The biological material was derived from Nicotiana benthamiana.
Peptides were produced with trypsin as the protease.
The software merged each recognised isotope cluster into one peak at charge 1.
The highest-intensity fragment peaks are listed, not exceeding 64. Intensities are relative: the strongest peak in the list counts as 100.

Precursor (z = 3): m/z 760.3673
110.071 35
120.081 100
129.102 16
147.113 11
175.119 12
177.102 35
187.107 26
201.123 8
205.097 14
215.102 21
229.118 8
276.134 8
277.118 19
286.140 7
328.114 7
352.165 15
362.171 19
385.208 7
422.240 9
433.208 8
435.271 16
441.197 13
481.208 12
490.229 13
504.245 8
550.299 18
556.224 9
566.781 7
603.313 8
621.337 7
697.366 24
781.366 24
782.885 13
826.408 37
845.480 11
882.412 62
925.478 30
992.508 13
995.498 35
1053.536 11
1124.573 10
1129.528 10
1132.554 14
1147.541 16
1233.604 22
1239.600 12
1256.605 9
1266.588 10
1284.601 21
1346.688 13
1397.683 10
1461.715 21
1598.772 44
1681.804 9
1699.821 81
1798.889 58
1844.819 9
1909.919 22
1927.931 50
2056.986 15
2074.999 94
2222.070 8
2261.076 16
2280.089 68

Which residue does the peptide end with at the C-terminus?
Arginine [R].

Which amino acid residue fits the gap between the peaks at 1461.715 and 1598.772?
Difference 137.057, in line with histidine (H) (residue mass 137.059).

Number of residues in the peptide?
Its length is 19 residues.

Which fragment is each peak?
110.071 is imm H, 120.081 is imm F, 175.119 is y1, 177.102 is a2, 201.123 is internal VT, 205.097 is b2, 229.118 is internal EV, 277.118 is internal FE, 352.165 is b3, 435.271 is y3, 481.208 is b4, 550.299 is y4, 566.781 is y9^2+, 621.337 is y5, 781.366 is y6, 882.412 is y7, 995.498 is y8, 1129.528 is b10-H2O, 1132.554 is y9, 1147.541 is b10, 1233.604 is y10, 1256.605 is a11, 1266.588 is b11-H2O, 1284.601 is b11, 1346.688 is y11, 1397.683 is b12, 1461.715 is y12, 1598.772 is y13, 1681.804 is y14-H2O, 1699.821 is y14, 1798.889 is y15, 1844.819 is b16, 1909.919 is y16-H2O, 1927.931 is y16, 2056.986 is y17-H2O, 2074.999 is y17, 2222.070 is y18

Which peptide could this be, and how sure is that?
GFFEVTHDITHLTC(+57.02)ADFLR
How sure: 0.99
Alternative assignments: -

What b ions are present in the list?
b2, b3, b4, b10, b11, b12 and b16.

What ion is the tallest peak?
The peak at m/z 120.081 is imm F: the immonium ion of phenylalanine.

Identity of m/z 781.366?
The ion observed at m/z 781.366 is y6. It represents the last 6 residues (CADFLR), charge 1+.